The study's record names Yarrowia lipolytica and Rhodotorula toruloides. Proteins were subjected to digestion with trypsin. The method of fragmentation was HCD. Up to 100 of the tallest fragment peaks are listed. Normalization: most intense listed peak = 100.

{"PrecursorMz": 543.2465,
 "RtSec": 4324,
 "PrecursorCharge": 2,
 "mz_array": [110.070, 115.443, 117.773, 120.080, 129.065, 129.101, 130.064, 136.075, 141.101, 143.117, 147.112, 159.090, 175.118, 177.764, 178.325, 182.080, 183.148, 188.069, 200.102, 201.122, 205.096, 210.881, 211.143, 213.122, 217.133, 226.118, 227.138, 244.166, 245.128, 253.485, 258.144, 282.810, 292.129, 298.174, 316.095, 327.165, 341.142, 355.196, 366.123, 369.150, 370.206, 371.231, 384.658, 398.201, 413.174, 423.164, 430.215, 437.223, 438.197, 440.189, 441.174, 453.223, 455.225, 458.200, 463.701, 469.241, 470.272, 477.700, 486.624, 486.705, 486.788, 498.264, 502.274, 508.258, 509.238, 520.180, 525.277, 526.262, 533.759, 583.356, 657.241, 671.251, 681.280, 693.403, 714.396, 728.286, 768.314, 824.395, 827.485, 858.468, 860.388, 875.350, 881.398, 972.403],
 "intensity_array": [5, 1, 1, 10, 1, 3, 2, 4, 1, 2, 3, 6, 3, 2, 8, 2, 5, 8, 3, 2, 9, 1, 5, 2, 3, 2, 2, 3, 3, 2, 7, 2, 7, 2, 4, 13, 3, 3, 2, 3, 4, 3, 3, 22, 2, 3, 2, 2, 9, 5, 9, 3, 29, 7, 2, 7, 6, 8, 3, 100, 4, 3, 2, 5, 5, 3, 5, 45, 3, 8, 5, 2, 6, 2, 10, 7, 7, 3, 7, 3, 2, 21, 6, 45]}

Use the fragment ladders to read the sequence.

The precursor has m/z 543.2465 and charge 2+, which gives a neutral mass of 1084.478 Da.

y series, C-terminal end first, starting from the mass of water plus a proton (19.018):
y1 205.096: +186.078 = W
y2 292.129: +87.033 = S
y3 520.180: +228.051 = C(+125.05)
y4 657.241: +137.061 = H
y5 728.286: +71.045 = A
y6 875.350: +147.064 = F
y7 972.403: +97.053 = P
Subtract the last y ion from the whole peptide (MH+): 113.08 = L/I

We read the b series from the N-terminus, starting from a proton (1.007):
b2 211.143: +210.136 = possibly L/I + P
b(n) 881.398: +670.255 = an open gap
Whole peptide (MH+, less water) minus the last b ion: 186.08 = W

IPFAHC(+125.05)SW is the matched peptide, and its calculated mass is 1084.480 Da. Telling L from I takes more than these masses.

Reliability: 0.99
Peaks accounted for: immonium H = 110.070; immonium F = 120.080; immonium W = 159.090; a2 = 183.148; y1 = 205.096; b2 = 211.143; internal PF-28 = 217.133; internal PF = 245.128; y2 = 292.129; internal C(+125.05)S = 316.095; internal HC(+125.05) = 366.123; internal PFAH = 453.223; y7-18^2+ = 477.700; y7^2+ = 486.705; y3 = 520.180; y4 = 657.241; internal PFAHC(+125.05) = 681.280; y5 = 728.286; internal PFAHC(+125.05)S = 768.314; y6 = 875.350; b7 = 881.398; y7 = 972.403